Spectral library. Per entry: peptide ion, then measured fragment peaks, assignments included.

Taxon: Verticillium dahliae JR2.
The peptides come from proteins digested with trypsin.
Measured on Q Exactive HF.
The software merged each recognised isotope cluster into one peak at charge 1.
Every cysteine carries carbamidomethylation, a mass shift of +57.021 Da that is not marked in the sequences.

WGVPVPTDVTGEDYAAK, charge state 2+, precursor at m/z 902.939
129.103 4 y1-H2O+
130.065 7
130.086 3 y1-NH3+
136.076 4 imm(Y)
143.118 5
147.113 6 y1+
159.092 6 imm(W)
169.134 26 int. VP-CO
171.113 5 int. PT-CO
197.129 13 int. VP
199.107 4 int. PT
218.151 3 y2+
226.118 5
227.081 6
244.108 42 b2+
248.161 8
251.103 4
254.149 3 int. GVP
284.123 4
286.139 13
296.123 2 int. PTD-H2O
298.153 5
312.119 16
314.135 11 int. PTD
315.180 2 a3+
322.154 3
325.189 4
343.176 11 b3+
361.246 4
362.134 5
365.183 2
380.144 4
383.194 28
411.186 22
413.201 5 int. VPTD
440.229 15 b4+
452.251 7 y4+
462.292 7
511.304 3 a5+
526.213 22
539.300 5 b5+
567.279 4 y5+
674.372 23
753.335 9 y7+
772.313 5
788.414 10
790.324 2
815.341 5
854.392 15 y8+
885.426 3
953.456 8 y9+
1015.542 13
1068.485 9 y10+
1081.545 3
1098.559 3
1116.588 20
1138.630 3
1169.526 7 y11+
1251.702 3
1266.585 100 y12+
1279.651 5
1394.682 11
1419.727 3
1462.705 27 y14+
ID confidence: 99%

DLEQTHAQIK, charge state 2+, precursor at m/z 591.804
84.045 4 imm(E-H2O)
84.081 10 imm(K-NH3)
86.097 15 imm(L/I)
102.056 5 imm(E)
109.738 3
110.072 6 imm(H)
120.081 6
129.102 27 y1-H2O+
130.086 13 y1-NH3+
132.863 2
136.076 3
147.113 17 y1+
175.120 9
183.114 4
184.094 3
201.124 100 a2+
222.571 3
229.118 65 b2+
260.198 5 y2+
304.162 15
335.120 4
358.162 4 b3+
388.256 3 y3+
404.718 2 y7-NH3++
438.216 3
455.235 5
459.292 9 y4+
468.751 5 y8-H2O++
477.745 5
504.725 3
533.245 3
538.756 3
596.347 6 y5+
697.399 4 y6+
726.356 11
731.390 3
804.368 6
805.358 3
808.438 3 y7-NH3+
819.439 6
825.453 5 y7+
841.381 17
923.419 3 b8+
954.470 36
ID confidence: 90%

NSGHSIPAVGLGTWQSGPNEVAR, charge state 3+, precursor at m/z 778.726
169.097 5 int. PA
170.060 2
171.113 2 int. AV
175.120 9 y1+
187.087 3
216.098 2 int. QS
246.158 9 y2+
260.139 4 int. TW-CO
268.165 1 int. PAV
288.134 4 int. TW
298.117 7
311.172 3
315.143 6 int. WQ
325.188 2 int. PAVG
327.145 4
329.183 1 int. GLGT
343.183 3 y6++
345.226 8 y3+
368.167 2 a4+
396.161 5 b4+
432.222 2 b9++
465.184 7 b5-H2O+
470.235 4 y9-H2O++
474.271 2 y4+
483.195 10 b5+
517.276 3 b11++
545.782 1 b12++
550.269 2
555.257 3
561.242 2
563.771 1 y10-NH3++
568.282 5 a6+
578.265 28 b6-H2O+
587.807 2 b13-NH3++
596.277 36 b6+
685.363 22 y6+
742.385 60 y7+
764.370 16 b8+
811.392 3 y8-H2O+
829.418 100 y8+
845.431 1 b9-H2O+
863.437 17 b9+
902.444 1 b10-H2O+
920.457 42 b10+
922.446 4 b19-NH3++
939.465 6 y9-H2O+
940.452 19 y9-NH3+
957.475 52 y9+
1033.548 7 b11+
1047.520 1
1090.572 6 b12+
1091.562 2
1143.559 15 y10+
1147.595 1
1173.601 14 b13-H2O+
1191.618 6 b13+
1244.596 6 y11+
1284.595 2 y12-NH3+
1301.617 15 y12+
1331.684 8
1359.686 5 b14-H2O+
1471.714 1 y14+
1511.709 5
1580.844 1
ID confidence: 99%

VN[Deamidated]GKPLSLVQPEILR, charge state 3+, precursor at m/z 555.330
120.081 3
129.102 7
136.076 3
159.092 1
173.129 3 int. LS-CO
175.119 9 y1+
181.097 1
183.149 3 int. PL-CO
185.165 2
199.108 2 int. PE-CO
201.123 2 int. LS
209.092 1 int. PE-H2O
211.144 2 int. PL
215.139 1
222.688 2
227.103 6 int. PE
228.134 3 int. VQ
271.177 2 y2-NH3+
283.140 2
288.203 4 y2+
298.178 3 int. PLS
301.152 1 int. N[Deamidated]GK
338.135 2
340.188 5 b7-H2O++
345.225 3
382.738 2
393.248 2
400.220 4 b4+
401.286 9 y3+
411.259 4 int. PLSL
458.309 2
486.266 2
499.285 1
510.329 2 int. PLSLV
529.344 1
530.328 8 y4+
610.356 5 b6+
627.383 100 y5+
679.378 3 b7-H2O+
697.387 9 b7+
711.403 3
737.431 12 y6-H2O+
738.418 10 y6-NH3+
755.441 18 y6+
774.445 1 y14-NH3++
782.478 4 a8+
792.463 4 b8-H2O+
810.472 26 b8+
854.506 5 y7+
909.540 9 b9+
938.521 3
1037.584 1
1264.747 2
1547.631 1
ID confidence: 95%